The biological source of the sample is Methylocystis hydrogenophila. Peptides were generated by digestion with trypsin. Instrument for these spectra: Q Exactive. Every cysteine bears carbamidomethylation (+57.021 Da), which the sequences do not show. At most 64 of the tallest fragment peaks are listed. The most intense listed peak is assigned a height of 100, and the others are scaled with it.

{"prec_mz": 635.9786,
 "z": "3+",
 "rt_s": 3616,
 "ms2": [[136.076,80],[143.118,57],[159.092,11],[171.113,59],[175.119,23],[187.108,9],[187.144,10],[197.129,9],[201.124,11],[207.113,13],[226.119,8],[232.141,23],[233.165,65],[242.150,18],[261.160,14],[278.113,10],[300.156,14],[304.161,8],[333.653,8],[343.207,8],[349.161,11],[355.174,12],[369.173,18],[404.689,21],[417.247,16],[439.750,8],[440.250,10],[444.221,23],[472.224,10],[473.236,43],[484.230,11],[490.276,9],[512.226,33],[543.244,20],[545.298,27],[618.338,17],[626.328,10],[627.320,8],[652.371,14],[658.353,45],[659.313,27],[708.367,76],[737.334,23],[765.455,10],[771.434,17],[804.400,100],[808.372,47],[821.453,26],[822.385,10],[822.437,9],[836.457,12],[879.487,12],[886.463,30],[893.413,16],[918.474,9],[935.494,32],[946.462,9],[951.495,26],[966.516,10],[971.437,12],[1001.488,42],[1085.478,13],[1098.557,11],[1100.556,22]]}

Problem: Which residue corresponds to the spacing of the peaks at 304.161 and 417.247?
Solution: It works out to 113.086, which fits leucine or isoleucine (L/I) (residue mass 113.084).

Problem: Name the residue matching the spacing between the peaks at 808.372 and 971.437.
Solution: Delta = 163.065; match: tyrosine (Y) (residue mass 163.063).

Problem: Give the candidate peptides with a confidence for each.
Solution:
- PGGHYPGAAYNLYQIER, probability 99%

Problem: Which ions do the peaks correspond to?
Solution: 175.12: y(1), 304.16: y(2), 417.25: y(3), 708.37: y(5), 821.45: y(6), 935.49: y(7), 1098.56: y(8), 349.16: b(4), 512.23: b(5), 333.65: b(7)++, 737.33: b(8), 369.17: b(8)++, 808.37: b(9), 404.69: b(9)++, 971.44: b(10), 1085.48: b(11), 543.24: b(11)++, 918.47: y(7)-NH3, 484.23: a(5), 226.12: int(PGA), 136.08: imm Y